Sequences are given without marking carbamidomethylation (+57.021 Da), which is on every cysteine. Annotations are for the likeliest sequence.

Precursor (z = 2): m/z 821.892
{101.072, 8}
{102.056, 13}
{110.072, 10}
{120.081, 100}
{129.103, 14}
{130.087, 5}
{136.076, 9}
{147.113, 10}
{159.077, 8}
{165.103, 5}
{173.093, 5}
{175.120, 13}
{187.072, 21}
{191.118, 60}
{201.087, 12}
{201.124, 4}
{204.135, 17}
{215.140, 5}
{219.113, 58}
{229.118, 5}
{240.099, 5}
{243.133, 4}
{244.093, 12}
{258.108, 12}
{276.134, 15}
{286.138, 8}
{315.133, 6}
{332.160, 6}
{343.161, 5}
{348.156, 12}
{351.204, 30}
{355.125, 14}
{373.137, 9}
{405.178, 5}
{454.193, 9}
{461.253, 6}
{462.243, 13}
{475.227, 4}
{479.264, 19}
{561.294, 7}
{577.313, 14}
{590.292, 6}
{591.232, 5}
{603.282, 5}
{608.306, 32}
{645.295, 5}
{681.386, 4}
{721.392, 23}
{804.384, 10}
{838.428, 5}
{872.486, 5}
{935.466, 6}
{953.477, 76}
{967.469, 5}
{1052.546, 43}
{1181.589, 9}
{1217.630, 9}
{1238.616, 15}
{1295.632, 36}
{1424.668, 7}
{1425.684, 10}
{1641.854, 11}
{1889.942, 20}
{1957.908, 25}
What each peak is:
imm(Q)	101.072
imm(E)	102.056
imm(F)	120.081
y1-H2O	129.103
y1-NH3	130.087
y1	147.113
int. EG-CO	159.077
int. AE-CO	173.093
int. EG	187.072
a2	191.118
int. AE	201.087
int. EV-CO	201.124
y2	204.135
int. TL	215.140
b2	219.113
int. EV	229.118
int. EQ-H2O	240.099
int. LE	243.133
int. EGG	244.093
int. EQ	258.108
int. QF	276.134
int. GEV	286.138
int. AEGG	315.133
int. GGEV	343.161
b3	348.156
y3	351.204
int. EGGE	373.137
b4	405.178
y4-H2O	461.253
int. MTLE	475.227
y4	479.264
y5-H2O	590.292
y5	608.306
y6	721.392
y8-H2O	935.466
y8	953.477
y9	1052.546
y10	1181.589
y11	1238.616
y12	1295.632
y13	1424.668
Likeliest peptide: FAEGGEVMTLEQFGK, 0.99
Elemental formula: C73H111N17O24S
Monoisotopic mass: 1641.7709 Da
Backbone bonds with an ion: 12 of 14
Protein: Uncharacterized protein (Tb06.4M18.340, Q584U7)
Protein positions: 198-212
Species: Trypanosoma brucei
Neutral mass: 1641.769 Da
Order not fixed by the main ion series: F1-A2, M8-T9

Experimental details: The sample derives from Trypanosoma brucei. Sample details: material: cells; time: bloodstream form. Digestion was done with trypsin. The peptides were measured on Q Exactive. Note that fragments of known charge are reported as if singly charged.